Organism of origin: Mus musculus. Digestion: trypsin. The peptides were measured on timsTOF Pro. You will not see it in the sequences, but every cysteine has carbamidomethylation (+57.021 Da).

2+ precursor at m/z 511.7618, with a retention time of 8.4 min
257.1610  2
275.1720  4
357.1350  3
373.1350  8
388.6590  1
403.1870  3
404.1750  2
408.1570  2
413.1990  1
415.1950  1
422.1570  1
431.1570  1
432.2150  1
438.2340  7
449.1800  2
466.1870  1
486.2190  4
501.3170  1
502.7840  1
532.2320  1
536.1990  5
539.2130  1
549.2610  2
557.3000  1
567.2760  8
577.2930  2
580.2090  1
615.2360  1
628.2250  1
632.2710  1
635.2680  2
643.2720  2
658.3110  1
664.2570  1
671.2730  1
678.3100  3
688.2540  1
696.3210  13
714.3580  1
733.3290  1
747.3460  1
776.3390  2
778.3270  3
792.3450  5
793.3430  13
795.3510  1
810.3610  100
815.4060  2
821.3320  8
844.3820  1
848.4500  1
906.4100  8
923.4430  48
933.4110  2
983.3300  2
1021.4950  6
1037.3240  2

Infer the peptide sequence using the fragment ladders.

The precursor is at m/z 511.7618, its charge is 2+, and its neutral mass is 1021.509 Da.

y ions, from the C-terminus, starting at water plus a proton (19.018):
y2 275.1720: +256.1542 = a gap that fits K + Q (order open)
y3 438.2340: +163.0620 = Y
y4 567.2760: +129.0420 = E
y5 696.3210: +129.0450 = E
y6 810.3610: +114.0400 = N
y7 923.4430: +113.0820 = L/I
Going from the last y ion to the whole peptide (MH+): 99.07 = V

The steps fix VLNEEY[256.1542], where a mass stands for residues that they leave open. Read L as L or I.

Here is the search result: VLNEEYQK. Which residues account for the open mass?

QK accounts for the 256.1542 gap (calc. 256.154).
Calculated mass 1021.508 Da; observed 1021.509 Da.

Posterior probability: 0.99
Fragment matches:
ion	m/z
y2	275.1720
y3	438.2340
y4	567.2760
y5	696.3210
y6	810.3610
y7	923.4430
y2-H2O	257.1610
y4-H2O	549.2610
y5-H2O	678.3100
y6-H2O	792.3450
y7-NH3	906.4100
internal NEE	373.1350
internal EEY	422.1570
internal LNEE	486.2190
internal NEEY	536.1990